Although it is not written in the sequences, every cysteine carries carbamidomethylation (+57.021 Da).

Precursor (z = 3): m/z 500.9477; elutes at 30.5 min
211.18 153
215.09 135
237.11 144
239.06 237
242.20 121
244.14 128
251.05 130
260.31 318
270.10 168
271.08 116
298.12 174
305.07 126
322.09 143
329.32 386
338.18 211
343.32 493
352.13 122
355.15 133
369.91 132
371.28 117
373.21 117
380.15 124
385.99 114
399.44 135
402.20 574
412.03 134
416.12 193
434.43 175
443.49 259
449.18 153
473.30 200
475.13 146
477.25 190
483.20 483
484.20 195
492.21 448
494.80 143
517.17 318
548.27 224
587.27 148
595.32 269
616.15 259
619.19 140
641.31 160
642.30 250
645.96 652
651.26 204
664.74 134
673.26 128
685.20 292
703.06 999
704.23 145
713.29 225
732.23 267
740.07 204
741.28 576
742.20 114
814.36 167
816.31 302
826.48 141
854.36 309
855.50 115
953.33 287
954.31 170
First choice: PLTHVHISVDGAVR
How sure: 99%
PTMs: none; Error: +0.3 ppm; Share of listed intensity explained: 27%; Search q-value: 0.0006; From protein: Chaperone protein HtpG (htpG, P46208); Position in protein: 265-278; Species: Bacillus subtilis; Order not shown by the fragments: P1-L2, G11-R14
Fragment matches: [(645.96, "y12 2+"), (402.20, "y4"), (517.17, "y5"), (816.31, "y8"), (685.20, "b6"), (953.33, "y9"), (595.32, "y11 2+"), (616.15, "y6"), (548.27, "b5"), (477.25, "y9 2+"), (954.31, "y9 isotope"), (449.18, "b4"), (494.80, "prec-H2O 3+"), (352.13, "y7 2+")]

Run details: Species sampled: Bacillus subtilis subsp. subtilis NCIB 3610 = ATCC 6051 = DSM 10. The proteins were cleaved with trypsin. Fragmentation was done with HCD. MS2 resolution: low (0.5 m/z tolerance).